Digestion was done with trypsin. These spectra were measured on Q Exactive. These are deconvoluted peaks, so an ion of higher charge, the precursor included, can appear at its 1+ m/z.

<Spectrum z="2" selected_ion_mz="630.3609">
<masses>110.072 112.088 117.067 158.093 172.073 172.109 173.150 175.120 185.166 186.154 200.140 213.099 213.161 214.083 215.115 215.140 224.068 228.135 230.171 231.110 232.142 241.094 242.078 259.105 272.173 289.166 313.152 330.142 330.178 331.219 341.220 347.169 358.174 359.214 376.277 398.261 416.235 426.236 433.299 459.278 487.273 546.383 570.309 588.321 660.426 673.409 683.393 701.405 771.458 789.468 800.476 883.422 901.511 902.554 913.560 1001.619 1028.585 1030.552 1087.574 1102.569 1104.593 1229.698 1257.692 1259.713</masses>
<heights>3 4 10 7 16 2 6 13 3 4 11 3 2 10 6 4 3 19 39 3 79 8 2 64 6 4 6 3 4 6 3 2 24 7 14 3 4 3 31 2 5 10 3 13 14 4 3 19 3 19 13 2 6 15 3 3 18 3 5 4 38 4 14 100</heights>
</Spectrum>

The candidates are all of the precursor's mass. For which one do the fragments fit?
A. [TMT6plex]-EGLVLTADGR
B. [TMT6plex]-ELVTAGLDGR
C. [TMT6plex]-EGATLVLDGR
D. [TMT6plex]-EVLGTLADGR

C
Number of matched b and y ions: 8 for A, 9 for B, 12 for C and 7 for D.

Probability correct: 0.99
Peak annotations:
112.088 imm R-NH3
158.093 y1-NH3
175.120 y1
215.115 y2-NH3
230.171 intact tag
232.142 y2
330.142 y3-NH3
331.219 a1
347.169 y3
359.214 b1
416.235 b2
459.278 a3
487.273 b3
570.309 b4-H2O
588.321 b4
673.409 a5
683.393 b5-H2O
701.405 b5
800.476 b6
901.511 y9
913.560 b7
1028.585 b8
1259.713 precursor